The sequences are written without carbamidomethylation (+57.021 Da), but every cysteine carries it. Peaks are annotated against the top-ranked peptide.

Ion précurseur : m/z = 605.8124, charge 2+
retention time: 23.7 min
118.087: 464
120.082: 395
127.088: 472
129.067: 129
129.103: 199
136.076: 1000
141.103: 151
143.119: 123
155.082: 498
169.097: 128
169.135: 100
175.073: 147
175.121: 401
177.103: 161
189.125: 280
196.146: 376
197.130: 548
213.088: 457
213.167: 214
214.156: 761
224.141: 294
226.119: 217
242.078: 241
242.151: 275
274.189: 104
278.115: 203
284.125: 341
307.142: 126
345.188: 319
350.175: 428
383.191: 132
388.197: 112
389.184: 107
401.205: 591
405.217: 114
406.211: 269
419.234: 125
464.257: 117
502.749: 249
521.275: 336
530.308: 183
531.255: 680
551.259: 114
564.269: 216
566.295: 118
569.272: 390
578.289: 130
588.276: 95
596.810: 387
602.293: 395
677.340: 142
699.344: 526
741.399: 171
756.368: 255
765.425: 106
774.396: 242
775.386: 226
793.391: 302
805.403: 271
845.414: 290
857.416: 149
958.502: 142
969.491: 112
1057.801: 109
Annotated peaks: y1 +V (118.09), y2 +A (189.13), y4 +PD (401.21), y5 +Y (564.27), b2 +QL (242.15), b3 +Y (405.22), y4-H2O (383.19), b2-H2O (224.14), b6-NH3 (793.39), b8-H2O^2 (502.75), a2 (214.16), precursor-H2O^2 (596.81), internal-PDA (284.13), internal-YNK (406.21), internal-YNKY (569.27), imm(Y) (136.08)
Candidate peptides:
* QLYNKYPDAV | 0.99
Elemental formula: C56H83N13O17 | Matched intensity: 35% | Bonds covered: 6 of 9 | Protein's organism: Homo sapiens | Observed mass: 1209.610 Da | Cleavage: one end was not made by the enzyme

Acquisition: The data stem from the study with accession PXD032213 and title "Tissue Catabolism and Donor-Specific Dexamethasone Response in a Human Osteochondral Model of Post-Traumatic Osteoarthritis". The sample was taken from Homo sapiens. The sample: material: explant culture medium; clinical group: normal (Collins grade 0-1); treatment: no treatment; time: pooled medium days 3-21; medium: low-glucose phenol red-free DMEM. Digestion enzyme: trypsin. Instrument = Q Exactive HF-X; fragmentation = HCD.